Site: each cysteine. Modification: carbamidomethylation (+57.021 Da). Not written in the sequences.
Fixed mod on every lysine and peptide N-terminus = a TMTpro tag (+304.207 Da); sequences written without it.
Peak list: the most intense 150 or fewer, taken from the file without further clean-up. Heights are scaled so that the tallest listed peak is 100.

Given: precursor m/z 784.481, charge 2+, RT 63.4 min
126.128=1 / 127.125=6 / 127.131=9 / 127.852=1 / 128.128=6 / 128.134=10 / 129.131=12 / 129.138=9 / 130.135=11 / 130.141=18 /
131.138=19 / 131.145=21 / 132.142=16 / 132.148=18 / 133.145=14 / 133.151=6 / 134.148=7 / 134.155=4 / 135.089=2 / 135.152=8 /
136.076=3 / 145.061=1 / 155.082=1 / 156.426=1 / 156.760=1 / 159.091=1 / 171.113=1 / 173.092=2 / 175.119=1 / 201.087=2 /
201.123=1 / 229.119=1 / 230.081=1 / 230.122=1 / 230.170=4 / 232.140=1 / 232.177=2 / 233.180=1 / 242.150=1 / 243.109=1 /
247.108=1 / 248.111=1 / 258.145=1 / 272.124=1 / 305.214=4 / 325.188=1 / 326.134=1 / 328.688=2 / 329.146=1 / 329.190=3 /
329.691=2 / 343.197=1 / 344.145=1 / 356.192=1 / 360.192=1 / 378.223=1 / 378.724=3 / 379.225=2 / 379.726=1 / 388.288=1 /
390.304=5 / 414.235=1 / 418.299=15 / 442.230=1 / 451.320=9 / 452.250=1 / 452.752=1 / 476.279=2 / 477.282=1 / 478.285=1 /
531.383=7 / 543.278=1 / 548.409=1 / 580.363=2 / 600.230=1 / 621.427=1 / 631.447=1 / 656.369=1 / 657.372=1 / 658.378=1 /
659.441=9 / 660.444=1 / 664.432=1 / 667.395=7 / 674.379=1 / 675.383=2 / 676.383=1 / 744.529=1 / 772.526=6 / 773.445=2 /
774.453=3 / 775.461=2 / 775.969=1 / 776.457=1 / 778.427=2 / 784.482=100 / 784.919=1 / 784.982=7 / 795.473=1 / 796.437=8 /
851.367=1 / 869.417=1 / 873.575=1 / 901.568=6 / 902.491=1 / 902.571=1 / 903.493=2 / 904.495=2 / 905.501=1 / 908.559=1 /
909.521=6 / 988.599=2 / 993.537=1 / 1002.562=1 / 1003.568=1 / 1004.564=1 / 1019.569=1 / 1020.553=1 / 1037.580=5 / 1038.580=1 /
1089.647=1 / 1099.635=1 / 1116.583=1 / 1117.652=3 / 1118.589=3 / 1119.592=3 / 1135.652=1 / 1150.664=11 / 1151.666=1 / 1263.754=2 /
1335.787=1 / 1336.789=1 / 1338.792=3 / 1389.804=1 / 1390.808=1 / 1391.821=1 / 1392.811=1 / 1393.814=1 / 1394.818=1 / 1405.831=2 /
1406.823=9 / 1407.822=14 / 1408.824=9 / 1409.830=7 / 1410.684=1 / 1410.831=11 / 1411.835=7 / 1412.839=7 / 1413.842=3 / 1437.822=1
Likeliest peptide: ILQIESEK - almost certain
Taxon: Mus musculus
Precursor neutral mass: 1566.947 Da
Order not shown by the fragments: none
Assigned peaks: p++ 784.48 | reporter 131.15 | reporter 131.14 | reporter 130.14 | reporter 132.15 | reporter 132.14 | b1 418.30 | reporter 133.15 | reporter 129.13 | reporter 130.14 | y7 1150.66 | reporter 128.13 | reporter 127.13 | reporter 129.14 | b3 659.44 | y1 451.32 | reporter 135.15 | y4 796.44 | reporter 134.15 | b2 531.38 | y3 667.40 | p++ isotope 784.98 | b5 901.57 | reporter 128.13 | reporter 127.13 | b4 772.53 | reporter 133.15 | y5 909.52 | a1 390.30 | y6 1037.58 | tag ion 305.21 | reporter 134.16 | b7 1117.65 | y2 580.36 | b6 988.60 | y4-H2O 778.43 | y6-NH3 1020.55 | int(LQ) 242.15 | y7 isotope 1151.67 | a3 631.45 | b7-H2O 1099.64 | reporter 126.13 | y6-H2O 1019.57 | a5 873.58 | a4 744.53 | b5 isotope 902.57 | a7 1089.65 | y6 isotope 1038.58 | b3 isotope 660.44

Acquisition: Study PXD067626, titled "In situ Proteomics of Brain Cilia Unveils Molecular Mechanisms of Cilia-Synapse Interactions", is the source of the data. organism=Mus musculus. Sample details: extract: streptavidin-enriched biotinylated proteins; fraction: fraction 5. Cleaved with trypsin. How were the ions fragmented? By HCD.